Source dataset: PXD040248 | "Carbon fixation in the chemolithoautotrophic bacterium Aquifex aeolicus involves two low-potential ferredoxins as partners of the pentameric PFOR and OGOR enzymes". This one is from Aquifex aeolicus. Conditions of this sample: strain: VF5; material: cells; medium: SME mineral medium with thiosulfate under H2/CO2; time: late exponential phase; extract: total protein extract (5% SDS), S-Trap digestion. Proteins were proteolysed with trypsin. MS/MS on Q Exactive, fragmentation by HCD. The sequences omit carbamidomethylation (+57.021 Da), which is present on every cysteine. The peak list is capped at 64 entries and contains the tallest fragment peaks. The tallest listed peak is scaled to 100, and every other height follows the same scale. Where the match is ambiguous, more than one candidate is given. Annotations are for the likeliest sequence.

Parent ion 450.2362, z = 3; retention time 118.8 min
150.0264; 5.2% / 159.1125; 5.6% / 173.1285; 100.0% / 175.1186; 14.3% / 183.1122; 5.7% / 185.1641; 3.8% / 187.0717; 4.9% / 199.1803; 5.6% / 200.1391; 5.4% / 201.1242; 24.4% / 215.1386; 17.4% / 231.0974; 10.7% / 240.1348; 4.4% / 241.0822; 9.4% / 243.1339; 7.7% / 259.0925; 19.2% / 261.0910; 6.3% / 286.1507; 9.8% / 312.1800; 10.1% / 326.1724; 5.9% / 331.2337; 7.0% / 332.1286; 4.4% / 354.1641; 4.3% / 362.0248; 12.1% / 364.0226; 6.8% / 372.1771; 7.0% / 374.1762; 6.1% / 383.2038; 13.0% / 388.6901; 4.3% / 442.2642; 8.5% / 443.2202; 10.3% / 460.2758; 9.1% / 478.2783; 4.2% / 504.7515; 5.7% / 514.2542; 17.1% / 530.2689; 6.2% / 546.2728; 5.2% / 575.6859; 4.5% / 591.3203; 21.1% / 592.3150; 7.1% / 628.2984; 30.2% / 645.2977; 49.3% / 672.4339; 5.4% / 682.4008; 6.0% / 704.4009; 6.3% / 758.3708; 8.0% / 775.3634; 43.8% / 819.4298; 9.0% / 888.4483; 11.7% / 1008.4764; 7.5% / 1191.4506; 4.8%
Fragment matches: y3+ +LAK (331.2337), y4+ +E (460.2758), y5+ +M (591.3203), y6+ +I (704.4009), y7+ +D (819.4298), b2+ +RE (286.1507), b3+ +P (383.2038), b4+ +F (530.2689), b5+ +D (645.2977), y2-H2O+ (200.1391), y2-NH3+ (201.1242), y4-H2O+ (442.2642), internal IME (374.1762)
Best candidate: REPFDIMELAK (prob. 0.99)
Calculated monoisotopic mass: 1347.6857 Da
Mass error: +0.8 ppm
Matched intensity: 28%
Neutral mass: 1347.687 Da